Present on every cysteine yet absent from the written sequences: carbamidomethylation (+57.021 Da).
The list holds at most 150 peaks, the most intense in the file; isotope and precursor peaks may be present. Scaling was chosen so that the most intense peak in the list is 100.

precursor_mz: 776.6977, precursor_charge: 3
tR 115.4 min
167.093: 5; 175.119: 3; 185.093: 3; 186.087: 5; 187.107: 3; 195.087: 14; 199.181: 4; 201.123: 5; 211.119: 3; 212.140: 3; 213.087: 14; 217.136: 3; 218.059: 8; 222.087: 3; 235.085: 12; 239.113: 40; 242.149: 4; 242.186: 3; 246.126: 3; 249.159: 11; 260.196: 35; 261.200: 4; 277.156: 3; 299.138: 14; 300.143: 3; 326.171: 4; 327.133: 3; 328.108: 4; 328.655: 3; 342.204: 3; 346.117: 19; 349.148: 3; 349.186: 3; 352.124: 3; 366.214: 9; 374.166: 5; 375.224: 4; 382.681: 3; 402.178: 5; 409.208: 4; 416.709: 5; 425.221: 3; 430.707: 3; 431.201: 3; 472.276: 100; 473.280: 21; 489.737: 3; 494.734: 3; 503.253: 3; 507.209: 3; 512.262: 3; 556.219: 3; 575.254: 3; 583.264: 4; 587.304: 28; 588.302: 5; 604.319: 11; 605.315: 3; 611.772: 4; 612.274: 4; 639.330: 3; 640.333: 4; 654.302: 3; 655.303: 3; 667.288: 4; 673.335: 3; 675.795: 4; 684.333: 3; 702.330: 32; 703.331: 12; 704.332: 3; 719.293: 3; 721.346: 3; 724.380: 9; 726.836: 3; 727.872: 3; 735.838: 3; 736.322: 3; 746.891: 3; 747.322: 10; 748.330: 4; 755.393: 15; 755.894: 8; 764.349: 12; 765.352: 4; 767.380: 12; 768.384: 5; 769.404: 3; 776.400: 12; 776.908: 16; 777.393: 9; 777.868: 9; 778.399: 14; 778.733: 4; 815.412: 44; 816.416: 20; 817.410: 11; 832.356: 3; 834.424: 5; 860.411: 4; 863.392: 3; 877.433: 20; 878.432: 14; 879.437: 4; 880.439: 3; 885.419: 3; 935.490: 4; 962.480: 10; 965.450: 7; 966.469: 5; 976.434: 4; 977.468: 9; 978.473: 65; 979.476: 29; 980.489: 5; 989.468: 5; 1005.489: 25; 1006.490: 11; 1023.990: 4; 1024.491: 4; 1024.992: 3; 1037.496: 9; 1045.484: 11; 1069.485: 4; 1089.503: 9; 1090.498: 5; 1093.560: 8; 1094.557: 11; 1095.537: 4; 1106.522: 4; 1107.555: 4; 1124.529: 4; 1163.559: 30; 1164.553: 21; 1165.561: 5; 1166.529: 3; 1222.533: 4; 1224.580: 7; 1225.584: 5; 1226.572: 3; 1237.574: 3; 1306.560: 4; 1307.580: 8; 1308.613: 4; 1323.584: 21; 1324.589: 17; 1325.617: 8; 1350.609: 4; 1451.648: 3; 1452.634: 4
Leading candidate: THPPK(carb)CIQCGQYLDDPDLK
Probability: 90%
Runners-up: (carb)-THPPKCIQCGQYLDDPDLK, 10%
Theoretical neutral mass: 2327.0675 Da; Error: +1.6 ppm; Intensity explained: 67%; Species: Homo sapiens; Order taken from the database: T1-H2, P3-K5, L18-K19
Explained peaks for the first candidate: int DP-CO (185.09), int GQ (186.09), a2 (211.12), int DP (213.09), int CG (218.06), b2 (239.11), int IQ (242.15), y2-H2O (242.19), int YL-CO (249.16), y2 (260.20), y2 13C (261.20), int YL (277.16), int PDL (326.17), int QCG (346.12), int GQY (349.15), int PPK(carb) (366.21), b6-NH3²⁺ (374.17), y3 (375.22), b6²⁺ (382.68), int CIQ (402.18), b7-NH3²⁺ (430.71), y4 (472.28), y4 13C (473.28), y8²⁺ (489.74), b8-NH3²⁺ (494.73), b8²⁺ (503.25), int YLDD (507.21), b9²⁺ (583.26), y5 (587.30), b5 (604.32), b10²⁺ (611.77), b10²⁺ 13C (612.27), int PPK(carb)CI (639.33), b11-NH3²⁺ (667.29), b11²⁺ (675.80), y6 (702.33), y6 13C (703.33), y6 13C2 (704.33), b6-NH3 (747.32), b6-NH3 13C (748.33), b6 (764.35), b6 13C (765.35), int PPK(carb)CIQ (767.38), int PPK(carb)CIQ 13C (768.38), y7 (815.41), y7 13C (816.42), b7-NH3 (860.41), b7 (877.43), b7 13C (878.43), b7 13C2 (879.44), b7 13C3 (880.44), y8 (978.47), y8 13C (979.48), b8 (1005.49), b8 13C (1006.49), y17²⁺ (1045.48), y9-NH3 (1089.50), y9-NH3 13C (1090.50), y9 (1106.52), y10 (1163.56), y10 13C (1164.55), y10 13C2 (1165.56), b10 (1222.53), y11-NH3 (1306.56), y11 (1323.58), y11 13C (1324.59), b11 (1350.61), y12 (1451.65)

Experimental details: This sample is of Homo sapiens origin. Sample details: strain: LoVo. The proteins had been digested by trypsin. Tandem mass spectra were obtained by HCD.